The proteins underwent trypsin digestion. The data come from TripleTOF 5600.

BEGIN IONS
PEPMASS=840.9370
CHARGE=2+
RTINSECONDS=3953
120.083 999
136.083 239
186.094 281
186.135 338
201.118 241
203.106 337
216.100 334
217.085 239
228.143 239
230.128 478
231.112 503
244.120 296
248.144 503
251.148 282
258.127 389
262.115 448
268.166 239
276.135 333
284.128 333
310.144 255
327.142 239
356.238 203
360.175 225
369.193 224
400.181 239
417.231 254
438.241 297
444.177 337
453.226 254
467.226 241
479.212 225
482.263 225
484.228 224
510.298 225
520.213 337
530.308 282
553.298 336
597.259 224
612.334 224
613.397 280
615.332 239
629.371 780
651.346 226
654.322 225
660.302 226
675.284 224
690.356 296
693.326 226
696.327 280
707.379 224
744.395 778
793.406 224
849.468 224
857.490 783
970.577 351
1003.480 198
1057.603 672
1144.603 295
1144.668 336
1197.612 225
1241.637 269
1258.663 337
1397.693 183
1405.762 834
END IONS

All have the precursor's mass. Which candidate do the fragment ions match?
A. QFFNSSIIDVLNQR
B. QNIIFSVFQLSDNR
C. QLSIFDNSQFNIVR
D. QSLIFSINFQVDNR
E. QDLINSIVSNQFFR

A, i.e. QFFNSSIIDVLNQR.

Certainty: confident, 99%
Labelled peaks: {"F immonium": 120.083, "y12": 1405.762, "y7": 857.490, "y5": 629.371, "y6": 744.395, "y9": 1057.603, "a2": 248.144, "b2-H2O": 258.127, "y8": 970.577, "b4-NH3": 520.213, "y11": 1258.663, "b2": 276.135, "y4": 530.308, "y11-NH3": 1241.637, "y5-NH3": 612.334}